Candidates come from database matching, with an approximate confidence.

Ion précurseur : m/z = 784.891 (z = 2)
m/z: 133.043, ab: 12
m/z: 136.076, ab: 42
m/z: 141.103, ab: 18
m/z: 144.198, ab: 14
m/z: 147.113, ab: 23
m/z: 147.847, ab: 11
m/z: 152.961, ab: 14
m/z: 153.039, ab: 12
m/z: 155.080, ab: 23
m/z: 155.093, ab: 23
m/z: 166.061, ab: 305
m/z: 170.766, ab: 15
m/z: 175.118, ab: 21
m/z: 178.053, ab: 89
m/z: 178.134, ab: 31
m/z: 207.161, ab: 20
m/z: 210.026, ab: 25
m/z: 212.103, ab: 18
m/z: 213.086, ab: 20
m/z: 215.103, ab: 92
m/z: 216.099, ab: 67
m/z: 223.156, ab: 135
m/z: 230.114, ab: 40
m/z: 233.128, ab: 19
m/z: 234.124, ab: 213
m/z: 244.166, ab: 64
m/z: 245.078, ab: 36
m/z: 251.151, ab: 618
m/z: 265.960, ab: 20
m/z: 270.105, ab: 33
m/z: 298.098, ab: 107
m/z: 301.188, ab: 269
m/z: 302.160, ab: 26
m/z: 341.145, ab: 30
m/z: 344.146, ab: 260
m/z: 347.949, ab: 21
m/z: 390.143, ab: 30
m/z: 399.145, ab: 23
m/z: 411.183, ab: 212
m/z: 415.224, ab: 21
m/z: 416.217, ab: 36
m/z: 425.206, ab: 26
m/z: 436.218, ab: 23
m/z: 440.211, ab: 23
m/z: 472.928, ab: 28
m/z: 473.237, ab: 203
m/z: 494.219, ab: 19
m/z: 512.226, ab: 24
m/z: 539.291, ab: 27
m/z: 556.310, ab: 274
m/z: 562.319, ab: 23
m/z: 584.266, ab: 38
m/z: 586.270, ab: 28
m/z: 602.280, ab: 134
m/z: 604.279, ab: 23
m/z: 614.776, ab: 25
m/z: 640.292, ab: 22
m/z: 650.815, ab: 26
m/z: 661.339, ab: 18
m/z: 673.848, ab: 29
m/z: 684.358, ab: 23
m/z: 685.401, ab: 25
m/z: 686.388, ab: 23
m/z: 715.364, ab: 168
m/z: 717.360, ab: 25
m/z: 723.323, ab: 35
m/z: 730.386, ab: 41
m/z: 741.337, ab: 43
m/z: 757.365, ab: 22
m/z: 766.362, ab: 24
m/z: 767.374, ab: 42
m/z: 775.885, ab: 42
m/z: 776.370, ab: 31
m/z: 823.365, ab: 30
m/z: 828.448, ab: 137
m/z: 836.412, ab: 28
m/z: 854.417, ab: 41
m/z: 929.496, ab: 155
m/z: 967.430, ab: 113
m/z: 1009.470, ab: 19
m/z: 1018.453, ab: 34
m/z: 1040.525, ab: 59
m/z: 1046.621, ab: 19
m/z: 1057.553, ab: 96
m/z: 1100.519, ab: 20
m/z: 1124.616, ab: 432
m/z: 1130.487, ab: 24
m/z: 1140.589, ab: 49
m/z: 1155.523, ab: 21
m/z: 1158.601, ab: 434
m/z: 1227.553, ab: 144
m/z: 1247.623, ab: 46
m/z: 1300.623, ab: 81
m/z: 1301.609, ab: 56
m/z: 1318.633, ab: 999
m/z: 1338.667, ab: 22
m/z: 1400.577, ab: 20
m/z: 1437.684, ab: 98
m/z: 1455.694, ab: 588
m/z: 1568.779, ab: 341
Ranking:
  IHC[Carbamidomethyl]TQTLLEGDGPK - secure
Modifications: carbamidomethylation on C3
Explained intensity: 63%
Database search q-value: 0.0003
From protein: Cellular retinoic acid-binding protein 1 (Crabp1, P62965)
Observed mass: 1567.767 Da
Matched peaks: {"147.11": "y1", "244.17": "y2", "301.19": "y3", "416.22": "y4", "473.24": "y5", "602.28": "y6", "715.36": "y7", "828.45": "y8", "929.50": "y9", "1057.55": "y10", "1158.60": "y11", "1318.63": "y12", "1455.69": "y13", "251.15": "b2", "411.18": "b3", "512.23": "b4", "640.29": "b5", "741.34": "b6", "854.42": "b7", "584.27": "y6-H2O", "1040.53": "y10-NH3", "1140.59": "y11-H2O", "1300.62": "y12-H2O", "1301.61": "y12-NH3", "650.82": "y12-H2O++", "1437.68": "y13-H2O", "494.22": "b4-H2O", "723.32": "b6-H2O", "836.41": "b7-H2O", "223.16": "a2", "775.89": "precursor-H2O++", "1568.78": "precursor", "155.08": "internal GP", "212.10": "internal TQ-H2O", "230.11": "internal TQ", "298.10": "internal HC[Carbamidomethyl]", "390.14": "internal C[Carbamidomethyl]TQ", "399.15": "internal HC[Carbamidomethyl]T", "133.04": "imm. C(cam)"}

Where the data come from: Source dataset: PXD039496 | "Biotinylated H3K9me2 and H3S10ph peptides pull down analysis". The sample derives from Mus musculus. The digesting enzyme was trypsin. What were the spectra measured on? Orbitrap Fusion Lumos. Fragments with a clear isotope pattern were recalculated as singly charged ions.